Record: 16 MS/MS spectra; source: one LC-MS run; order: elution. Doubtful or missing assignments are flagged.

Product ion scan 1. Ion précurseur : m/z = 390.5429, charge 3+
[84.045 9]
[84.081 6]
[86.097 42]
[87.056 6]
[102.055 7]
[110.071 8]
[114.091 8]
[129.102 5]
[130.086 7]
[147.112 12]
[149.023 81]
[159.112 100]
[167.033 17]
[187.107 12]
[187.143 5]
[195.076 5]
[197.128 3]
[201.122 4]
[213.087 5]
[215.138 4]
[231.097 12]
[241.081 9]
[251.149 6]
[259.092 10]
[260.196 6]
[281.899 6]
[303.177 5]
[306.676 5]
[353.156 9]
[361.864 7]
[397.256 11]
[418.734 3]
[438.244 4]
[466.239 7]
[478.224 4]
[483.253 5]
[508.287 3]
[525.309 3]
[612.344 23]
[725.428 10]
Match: SVEEISQHLK
Probability correct: 0.99
Monoisotopic mass: 1168.6088 Da | Residues whose order the peaks leave open: S1-V2
Marked peaks:
m/z 159.112: a2+
m/z 86.097: imm. L/I
m/z 612.344: y5+
m/z 187.107: b2+
m/z 147.112: y1+
m/z 231.097: EE-CO internal
m/z 397.256: y3+
m/z 259.092: EE internal
m/z 725.428: y6+
m/z 353.156: SQH internal
m/z 241.081: EE-H2O internal
m/z 84.045: imm. E-H2O
m/z 110.071: imm. H
m/z 102.055: imm. E
m/z 130.086: y1-NH3+
m/z 466.239: ISQH internal
m/z 251.149: HL internal
m/z 260.196: y2+
m/z 84.081: imm. K-NH3
m/z 129.102: y1-H2O+
m/z 306.676: y5++
m/z 483.253: y8-H2O++
m/z 201.122: IS internal
m/z 418.734: y7-H2O++
m/z 508.287: y4-NH3+
m/z 525.309: y4+

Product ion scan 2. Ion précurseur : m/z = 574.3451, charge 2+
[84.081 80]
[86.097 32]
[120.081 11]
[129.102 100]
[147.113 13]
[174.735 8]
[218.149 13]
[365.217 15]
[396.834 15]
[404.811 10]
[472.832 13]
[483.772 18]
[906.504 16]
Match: KLNSQVIFAK
Probability correct: 0.90
Monoisotopic mass: 1146.6761 Da | Residues whose order the peaks leave open: K1-L2, N3-I7
Marked peaks:
m/z 129.102: y1-H2O+
m/z 84.081: imm. K-NH3
m/z 86.097: imm. L/I
m/z 906.504: y8+
m/z 365.217: y3+
m/z 218.149: y2+
m/z 147.113: y1+
m/z 120.081: imm. F

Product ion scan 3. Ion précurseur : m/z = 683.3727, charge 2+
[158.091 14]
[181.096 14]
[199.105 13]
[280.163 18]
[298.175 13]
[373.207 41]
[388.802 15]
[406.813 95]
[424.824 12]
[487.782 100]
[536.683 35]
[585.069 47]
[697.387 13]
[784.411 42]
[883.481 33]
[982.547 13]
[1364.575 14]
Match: NAPTVVSPQVPEK
Probability correct: 0.90
Monoisotopic mass: 1364.7300 Da | Residues whose order the peaks leave open: N1-T4, P8-V10, P11-K13
Marked peaks:
m/z 784.411: y7+
m/z 373.207: y3+
m/z 883.481: y8+
m/z 280.163: PTV-H2O internal
m/z 158.091: a2+
m/z 982.547: y9+
m/z 298.175: PTV internal
m/z 697.387: y6+

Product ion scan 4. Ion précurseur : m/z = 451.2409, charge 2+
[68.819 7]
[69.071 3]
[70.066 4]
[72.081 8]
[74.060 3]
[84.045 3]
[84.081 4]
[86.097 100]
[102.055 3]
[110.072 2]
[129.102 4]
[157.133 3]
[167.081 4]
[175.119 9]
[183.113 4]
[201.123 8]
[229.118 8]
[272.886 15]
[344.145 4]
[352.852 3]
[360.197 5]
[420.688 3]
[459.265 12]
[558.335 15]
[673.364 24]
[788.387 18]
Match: IDDVVNAR
Probability correct: 0.99
Monoisotopic mass: 900.4665 Da | Protein match: T-complex protein 1 subunit delta (cct4.L, Q6GN66) | Residues whose order the peaks leave open: N6-A7
Marked peaks:
m/z 86.097: imm. L/I
m/z 673.364: y6+
m/z 788.387: y7+
m/z 558.335: y5+
m/z 459.265: y4+
m/z 175.119: y1+
m/z 229.118: b2+
m/z 72.081: imm. V
m/z 201.123: a2+
m/z 360.197: y3+
m/z 344.145: b3+

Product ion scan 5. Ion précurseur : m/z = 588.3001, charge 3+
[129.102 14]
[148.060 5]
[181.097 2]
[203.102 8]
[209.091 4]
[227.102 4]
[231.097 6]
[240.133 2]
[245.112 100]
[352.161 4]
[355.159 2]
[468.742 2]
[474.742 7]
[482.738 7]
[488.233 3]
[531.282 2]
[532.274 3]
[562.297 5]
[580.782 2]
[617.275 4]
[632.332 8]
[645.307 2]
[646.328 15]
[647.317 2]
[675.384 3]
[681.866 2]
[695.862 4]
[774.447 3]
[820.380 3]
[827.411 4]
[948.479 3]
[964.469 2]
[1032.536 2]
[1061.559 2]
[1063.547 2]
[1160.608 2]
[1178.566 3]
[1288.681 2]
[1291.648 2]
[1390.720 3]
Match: TEKEEPIHVDIVQPE
Probability correct: 0.99
Monoisotopic mass: 1761.8785 Da | Protein match: Protein farnesyltransferase/geranylgeranyltransferase type-1 subunit alpha (fnta.S, A9ULW7) | Residues whose order the peaks leave open: T1-E2, K3-E4, P6-I7
Marked peaks:
m/z 245.112: y2+
m/z 646.328: b11++
m/z 203.102: a2+
m/z 482.738: b8++
m/z 231.097: b2+
m/z 148.060: y1+
m/z 562.297: PIHVD internal
m/z 352.161: HVD internal
m/z 227.102: y2-H2O+
m/z 617.275: b5+
m/z 695.862: b12++
m/z 827.411: b7+
m/z 1178.566: b10+
m/z 488.233: b4+
m/z 532.274: b9++
m/z 675.384: PIHVDI internal
m/z 1390.720: b12+
m/z 1291.648: b11+
m/z 964.469: b8+
m/z 355.159: y3-H2O+
m/z 1063.547: b9+
m/z 580.782: b10-H2O++
m/z 1032.536: y9-NH3+
m/z 468.742: y8++

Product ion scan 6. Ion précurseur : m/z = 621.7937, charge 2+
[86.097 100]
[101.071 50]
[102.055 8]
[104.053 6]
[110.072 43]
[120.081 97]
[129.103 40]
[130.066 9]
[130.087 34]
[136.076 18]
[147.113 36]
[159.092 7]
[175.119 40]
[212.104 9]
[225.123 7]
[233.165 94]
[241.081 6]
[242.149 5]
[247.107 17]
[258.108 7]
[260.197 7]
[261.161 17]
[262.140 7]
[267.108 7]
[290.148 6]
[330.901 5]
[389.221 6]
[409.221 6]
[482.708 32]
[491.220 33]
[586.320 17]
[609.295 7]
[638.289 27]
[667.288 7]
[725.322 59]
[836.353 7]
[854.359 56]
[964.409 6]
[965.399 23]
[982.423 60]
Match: FLQESFSNDR
Probability correct: 0.99
Monoisotopic mass: 1241.5677 Da | Residues whose order the peaks leave open: F1-L2, S7-N8
Marked peaks:
m/z 86.097: imm. L/I
m/z 120.081: imm. F
m/z 233.165: a2+
m/z 982.423: y8+
m/z 725.322: y6+
m/z 854.359: y7+
m/z 101.071: imm. Q
m/z 175.119: y1+
m/z 491.220: y4+
m/z 482.708: y8-H2O++
m/z 638.289: y5+
m/z 965.399: y8-NH3+
m/z 261.161: b2+
m/z 102.055: imm. E
m/z 258.108: QE internal
m/z 836.353: y7-H2O+
m/z 389.221: b3+
m/z 290.148: y2+
m/z 964.409: y8-H2O+
m/z 242.149: LQ internal

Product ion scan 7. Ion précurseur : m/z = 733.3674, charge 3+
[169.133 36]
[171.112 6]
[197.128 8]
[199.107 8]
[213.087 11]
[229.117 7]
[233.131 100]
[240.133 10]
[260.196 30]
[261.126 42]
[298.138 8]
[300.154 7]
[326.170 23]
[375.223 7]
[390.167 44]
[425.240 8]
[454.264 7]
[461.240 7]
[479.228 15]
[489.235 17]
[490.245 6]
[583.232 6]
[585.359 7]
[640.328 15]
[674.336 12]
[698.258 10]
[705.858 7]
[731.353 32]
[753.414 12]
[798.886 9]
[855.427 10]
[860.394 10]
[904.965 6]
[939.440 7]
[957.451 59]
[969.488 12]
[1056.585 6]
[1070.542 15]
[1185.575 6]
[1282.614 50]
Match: M(+15.99)IEVLGEKPDLPEGPSDDLK
Probability correct: 0.50
Close rivals: M(+15.99)IEVLGEKPDLPEGPSDDIK, 0.50
Marked peaks for the leading candidate:
m/z 233.131: a2+
m/z 957.451: y9+
m/z 1282.614: y12+
m/z 390.167: b3+
m/z 261.126: b2+
m/z 731.353: y7+
m/z 260.196: y2+
m/z 326.170: b3-CH4SO+
m/z 489.235: b4+
m/z 1070.542: y10+
m/z 479.228: y9++
m/z 674.336: y6+
m/z 969.488: y18++
m/z 213.087: PD internal
m/z 855.427: y16++
m/z 860.394: y8+
m/z 798.886: y15++
m/z 197.128: b2-CH4SO+
m/z 425.240: b4-CH4SO+
m/z 300.154: LGE internal
m/z 229.117: EV internal
m/z 375.223: y3+
m/z 939.440: y9-H2O+
m/z 705.858: y13++
m/z 454.264: KPDL internal
m/z 461.240: a4+
m/z 583.232: PEGPSD internal
m/z 904.965: y17++
m/z 490.245: y4+
m/z 171.112: LG internal
m/z 1185.575: y11+

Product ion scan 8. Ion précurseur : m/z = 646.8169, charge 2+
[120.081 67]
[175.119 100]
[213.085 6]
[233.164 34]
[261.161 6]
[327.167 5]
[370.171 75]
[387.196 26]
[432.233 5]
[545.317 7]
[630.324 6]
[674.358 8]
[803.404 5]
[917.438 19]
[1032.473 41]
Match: FLDNEELWAR
Probability correct: 0.99
Monoisotopic mass: 1291.6197 Da | Residues whose order the peaks leave open: F1-L2, W8-A9
Marked peaks:
m/z 175.119: y1+
m/z 120.081: imm. F
m/z 1032.473: y8+
m/z 233.164: a2+
m/z 917.438: y7+
m/z 674.358: y5+
m/z 545.317: y4+
m/z 261.161: b2+
m/z 803.404: y6+
m/z 432.233: y3+

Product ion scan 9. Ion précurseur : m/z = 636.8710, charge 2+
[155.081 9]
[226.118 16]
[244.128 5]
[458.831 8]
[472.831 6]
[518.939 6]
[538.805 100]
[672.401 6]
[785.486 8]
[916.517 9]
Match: ATALMLLQNAVK
Probability correct: 0.90
Monoisotopic mass: 1271.7271 Da | Protein match: Sister chromatid cohesion protein DCC1 (dscc1, Q6GMB0) | Residues whose order the peaks leave open: A1-A3, L7-K12
Marked peaks:
m/z 226.118: b3-H2O+
m/z 916.517: y8+
m/z 155.081: b2-H2O+
m/z 785.486: y7+
m/z 672.401: y6+
m/z 244.128: b3+

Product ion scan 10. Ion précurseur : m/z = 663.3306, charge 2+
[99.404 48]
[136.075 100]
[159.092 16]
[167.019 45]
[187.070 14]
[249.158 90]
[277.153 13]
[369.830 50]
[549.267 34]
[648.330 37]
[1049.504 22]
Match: LYNTWVDWTK
Probability correct: 0.90
Monoisotopic mass: 1324.6452 Da | Residues whose order the peaks leave open: L1-Y2, N3-W5, D7-K10
Marked peaks:
m/z 136.075: imm. Y
m/z 249.158: a2+
m/z 648.330: y5+
m/z 549.267: y4+
m/z 1049.504: y8+
m/z 159.092: imm. W
m/z 277.153: b2+

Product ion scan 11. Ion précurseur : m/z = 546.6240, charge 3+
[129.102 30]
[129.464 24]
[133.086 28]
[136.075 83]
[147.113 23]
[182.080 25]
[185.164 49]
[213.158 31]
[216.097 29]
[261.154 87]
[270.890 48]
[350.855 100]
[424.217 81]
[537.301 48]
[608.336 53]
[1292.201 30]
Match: VLTSQELMQALYNK
Probability correct: 0.90
Monoisotopic mass: 1636.8494 Da | Protein match: Pentraxin family member (LOC108699321, A0A1L8FBB8) | Residues whose order the peaks leave open: V1-L2, T3-Q9
Marked peaks:
m/z 261.154: y2+
m/z 136.075: imm. Y
m/z 424.217: y3+
m/z 608.336: y5+
m/z 185.164: a2+
m/z 537.301: y4+
m/z 213.158: b2+
m/z 129.102: y1-H2O+
m/z 216.097: SQ internal
m/z 147.113: y1+

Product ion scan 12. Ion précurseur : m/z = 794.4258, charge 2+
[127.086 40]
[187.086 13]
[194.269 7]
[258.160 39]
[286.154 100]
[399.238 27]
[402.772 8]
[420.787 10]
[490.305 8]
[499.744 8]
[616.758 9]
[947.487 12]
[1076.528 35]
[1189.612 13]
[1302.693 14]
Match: VWLIENVDEVMLK
Probability correct: 0.90
Monoisotopic mass: 1586.8378 Da | Residues whose order the peaks leave open: V1-W2, N6-E9, V10-K13
Marked peaks:
m/z 286.154: b2+
m/z 258.160: a2+
m/z 1076.528: y9+
m/z 399.238: b3+
m/z 1302.693: y11+
m/z 1189.612: y10+
m/z 947.487: y8+
m/z 490.305: y4+

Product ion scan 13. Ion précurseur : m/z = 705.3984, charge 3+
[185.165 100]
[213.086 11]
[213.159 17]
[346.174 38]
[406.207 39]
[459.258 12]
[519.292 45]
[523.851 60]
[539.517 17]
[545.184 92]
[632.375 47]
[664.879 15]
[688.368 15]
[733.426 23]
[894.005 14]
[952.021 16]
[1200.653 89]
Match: VIDPFTIKPLDAATILSSGR
Probability correct: 0.90
Monoisotopic mass: 2113.1783 Da | Protein match: transketolase (tktl2.L, Q9I8J7) | Residues whose order the peaks leave open: V1-I2, P4-I7, P9-A13, S17-R20
Marked peaks:
m/z 185.165: a2+
m/z 1200.653: y12+
m/z 632.375: y6+
m/z 519.292: y5+
m/z 406.207: y4+
m/z 346.174: PFT internal
m/z 733.426: y7+
m/z 213.159: b2+
m/z 664.879: y13++
m/z 894.005: y17++
m/z 459.258: PFTI internal
m/z 213.086: DP internal

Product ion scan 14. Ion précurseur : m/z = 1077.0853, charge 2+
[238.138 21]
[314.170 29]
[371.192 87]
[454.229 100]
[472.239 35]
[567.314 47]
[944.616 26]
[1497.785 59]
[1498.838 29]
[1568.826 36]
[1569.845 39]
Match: (+42.01)-SALGTLAFDEYGRPFIIIK
Probability correct: 0.90
Monoisotopic mass: 2152.1568 Da | Residues whose order the peaks leave open: S1-L3, F8-K19
Marked peaks:
m/z 454.229: b5-H2O+
m/z 371.192: b4+
m/z 1497.785: y12+
m/z 567.314: b6-H2O+
m/z 1568.826: y13+
m/z 472.239: b5+
m/z 314.170: b3+

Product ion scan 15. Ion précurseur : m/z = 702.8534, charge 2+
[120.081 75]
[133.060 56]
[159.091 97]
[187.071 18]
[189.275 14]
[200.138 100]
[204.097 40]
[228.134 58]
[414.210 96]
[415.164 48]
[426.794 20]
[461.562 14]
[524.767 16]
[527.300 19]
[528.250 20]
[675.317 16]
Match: NIWIPMGEIFAN
Probability correct: 0.90
Monoisotopic mass: 1403.6908 Da | Residues whose order the peaks leave open: N1-I2, P5-F10
Marked peaks:
m/z 200.138: a2+
m/z 159.091: imm. W
m/z 414.210: b3+
m/z 120.081: imm. F
m/z 228.134: b2+
m/z 133.060: y1+
m/z 415.164: PMGE internal
m/z 204.097: y2+
m/z 528.250: PMGEI internal
m/z 527.300: b4+
m/z 187.071: y2-NH3+
m/z 675.317: PMGEIF internal

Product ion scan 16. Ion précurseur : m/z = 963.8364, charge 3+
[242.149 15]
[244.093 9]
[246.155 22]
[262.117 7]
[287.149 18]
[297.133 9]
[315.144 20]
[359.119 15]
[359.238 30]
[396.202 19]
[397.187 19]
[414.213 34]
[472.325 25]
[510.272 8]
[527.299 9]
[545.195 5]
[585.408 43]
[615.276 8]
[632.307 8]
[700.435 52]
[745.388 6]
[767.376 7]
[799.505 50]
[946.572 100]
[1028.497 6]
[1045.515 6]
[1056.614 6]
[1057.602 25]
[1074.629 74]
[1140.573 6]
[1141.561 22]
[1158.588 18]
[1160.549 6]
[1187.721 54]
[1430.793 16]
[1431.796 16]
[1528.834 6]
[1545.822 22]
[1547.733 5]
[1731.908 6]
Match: QWVIQEFNLWDNELQFVDLLLAR
Probability correct: 0.99
Monoisotopic mass: 2888.4861 Da | Protein match: Protein farnesyltransferase/geranylgeranyltransferase type-1 subunit alpha (fnta.S, A9ULW7) | Residues whose order the peaks leave open: Q1-W2, Q5-N8, N12-E13, A22-R23
Marked peaks:
m/z 946.572: y8+
m/z 1074.629: y9+
m/z 1187.721: y10+
m/z 700.435: y6+
m/z 799.505: y7+
m/z 585.408: y5+
m/z 414.213: b3+
m/z 359.238: y3+
m/z 1057.602: y9-NH3+
m/z 472.325: y4+
m/z 1545.822: y13+
m/z 246.155: y2+
m/z 1141.561: b9-NH3+
m/z 315.144: b2+
m/z 396.202: b3-H2O+
m/z 397.187: b3-NH3+
m/z 1158.588: b9+
m/z 287.149: a2+
m/z 1431.796: y12+ 13C
m/z 1430.793: y12+
m/z 359.119: DNE internal
m/z 242.149: IQ internal
m/z 527.299: b4+
m/z 297.133: b2-H2O+
m/z 244.093: NE internal
m/z 510.272: b4-NH3+
m/z 262.117: FN internal
m/z 767.376: b6-NH3+
m/z 1045.515: b8+
m/z 1140.573: b9-H2O+
m/z 1056.614: y9-H2O+
m/z 1731.908: y14+
m/z 1028.497: b8-NH3+
m/z 545.195: WDNE internal

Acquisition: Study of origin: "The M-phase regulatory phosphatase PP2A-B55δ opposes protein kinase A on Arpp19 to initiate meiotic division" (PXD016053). In terms of species, the sample is from Xenopus laevis. Protease used: trypsin. MS used: Q Exactive Plus.